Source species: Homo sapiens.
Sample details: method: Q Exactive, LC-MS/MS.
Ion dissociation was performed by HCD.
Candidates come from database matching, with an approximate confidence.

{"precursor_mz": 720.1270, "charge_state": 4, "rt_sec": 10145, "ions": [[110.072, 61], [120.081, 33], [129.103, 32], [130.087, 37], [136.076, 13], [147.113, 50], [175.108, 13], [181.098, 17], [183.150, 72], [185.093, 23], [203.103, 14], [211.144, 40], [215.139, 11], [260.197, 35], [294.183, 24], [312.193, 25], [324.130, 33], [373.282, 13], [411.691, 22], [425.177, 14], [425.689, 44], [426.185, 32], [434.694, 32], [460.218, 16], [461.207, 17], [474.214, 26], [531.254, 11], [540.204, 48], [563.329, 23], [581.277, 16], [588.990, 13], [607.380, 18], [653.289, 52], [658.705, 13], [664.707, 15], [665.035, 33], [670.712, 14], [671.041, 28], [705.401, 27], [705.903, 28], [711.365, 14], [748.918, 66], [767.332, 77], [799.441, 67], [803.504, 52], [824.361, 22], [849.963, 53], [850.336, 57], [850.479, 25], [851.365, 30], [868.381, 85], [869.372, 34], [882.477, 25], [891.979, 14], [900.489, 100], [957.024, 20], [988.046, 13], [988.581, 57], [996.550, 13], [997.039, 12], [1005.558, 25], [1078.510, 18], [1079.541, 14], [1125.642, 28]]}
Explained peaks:
| m/z | ion |
|---|---|
| 147.113 | y1 +K |
| 260.197 | y2 +L |
| 373.282 | y3 +L |
| 607.380 | y5 +SF |
| 803.504 | y7 +PV |
| 988.581 | y9 +GQ |
| 1125.642 | y10 +H |
| 563.329 | y10++ |
| 705.401 | y13++ +GNL |
| 748.918 | y14++ +S |
| 799.441 | y15++ +T |
| 849.963 | y16++ +T |
| 900.489 | y17++ +T |
| 957.024 | y18++ +L |
| 1005.558 | y19++ +P |
| 670.712 | y19+++ |
| 324.130 | b3 +DAH |
| 425.177 | b4 +T |
| 540.204 | b5 +D |
| 653.289 | b6 +I |
| 767.332 | b7 +N |
| 868.381 | b8 +T |
| 434.694 | b8++ |
| 1078.510 | b10 +PL |
| 129.103 | y1-H2O |
| 130.087 | y1-NH3 |
| 891.979 | y17-NH3++ |
| 996.550 | y19-H2O++ |
| 997.039 | y19-NH3++ |
| 851.365 | b8-NH3 |
| 425.689 | b8-H2O++ |
| 426.185 | b8-NH3++ |
| 474.214 | b9-H2O++ |
| 531.254 | b10-NH3++ |
| 581.277 | b11-H2O++ |
| 175.108 | internal TT-CO |
| 183.150 | internal PL-CO |
| 185.093 | internal TT-H2O |
| 203.103 | internal TT |
| 211.144 | internal PL |
| 215.139 | internal LT |
| 294.183 | internal TPL-H2O |
| 312.193 | internal TPL |
| 110.072 | imm. H |
| 120.081 | imm. F |
| 671.041 | y19+++ isotope |
| 705.903 | y13++ isotope |
ID: DAHTDINTPLTTTSGNLHGQPVSFLLK
How sure: almost certain
Modifications: none
Precursor mass error: +4.2 ppm
Matched intensity: 82%
Backbone bonds with an ion: 19 of 26
Protein's organism: Homo sapiens
Observed mass: 2876.479 Da